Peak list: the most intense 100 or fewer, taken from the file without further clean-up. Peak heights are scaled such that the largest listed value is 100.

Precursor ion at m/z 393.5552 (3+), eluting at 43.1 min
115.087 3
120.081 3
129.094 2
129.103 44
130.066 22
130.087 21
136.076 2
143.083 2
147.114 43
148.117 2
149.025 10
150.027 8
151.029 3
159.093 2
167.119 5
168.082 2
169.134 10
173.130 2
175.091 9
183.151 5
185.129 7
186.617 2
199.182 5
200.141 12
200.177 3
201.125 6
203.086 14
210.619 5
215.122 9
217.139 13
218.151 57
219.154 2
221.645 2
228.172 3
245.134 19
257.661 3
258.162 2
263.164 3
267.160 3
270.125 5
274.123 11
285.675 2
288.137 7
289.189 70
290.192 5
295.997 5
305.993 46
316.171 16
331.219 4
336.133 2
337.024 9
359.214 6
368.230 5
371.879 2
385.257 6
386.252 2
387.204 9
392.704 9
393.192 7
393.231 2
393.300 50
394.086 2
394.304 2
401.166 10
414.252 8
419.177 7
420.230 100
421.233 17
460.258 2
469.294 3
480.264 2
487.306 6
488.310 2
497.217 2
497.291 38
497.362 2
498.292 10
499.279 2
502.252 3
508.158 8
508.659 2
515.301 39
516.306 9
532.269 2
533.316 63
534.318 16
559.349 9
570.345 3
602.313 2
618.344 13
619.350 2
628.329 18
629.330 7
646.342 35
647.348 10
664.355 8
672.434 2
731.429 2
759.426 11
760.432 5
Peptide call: KVWTMLMAAK
Match confidence: 0.99
Formula: C54H91N13O12S2
Share of listed intensity explained: 72%
Cleavages seen: 8 of 9
Protein match: Kinesin-like protein KIF3A (KIF3A, Q9Y496)
Precursor neutral mass: 1177.644 Da
Residues whose order the peaks leave open: K1-V2
Identified fragments: {"420.230": "y4", "289.189": "y3", "533.316": "y5", "218.151": "y2", "129.103": "y1-H2O", "147.114": "y1", "515.301": "b4", "497.291": "b4-H2O", "646.342": "b5", "130.087": "y1-NH3", "245.134": "internal ML", "628.329": "b5-H2O", "421.233": "y4 13C", "316.171": "internal LMA", "534.318": "y5 13C", "203.086": "internal MA", "217.139": "internal ML-CO", "618.344": "a5", "200.141": "y2-H2O", "759.426": "b6", "274.123": "internal MAA", "498.292": "b4-H2O 13C", "647.348": "b5 13C", "401.166": "internal WTM-H2O", "175.091": "internal MA-CO", "516.306": "b4 13C", "387.204": "internal VWT", "414.252": "b3", "664.355": "y6", "419.177": "internal WTM", "288.137": "internal WT", "629.330": "b5-H2O 13C", "487.306": "a4", "201.125": "y2-NH3", "270.125": "internal WT-H2O", "290.192": "y3 13C", "760.432": "b6 13C", "210.619": "y4^2", "228.172": "b2", "267.160": "y5^2", "200.177": "a2", "115.087": "internal AA-CO", "219.154": "y2 13C", "731.429": "a6", "159.093": "imm(W)", "488.310": "a4 13C", "619.350": "a5 13C", "143.083": "internal AA", "148.117": "y1 13C"}

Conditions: The analysed material came from Homo sapiens. Proteins were cut into peptides with trypsin. These are HCD spectra.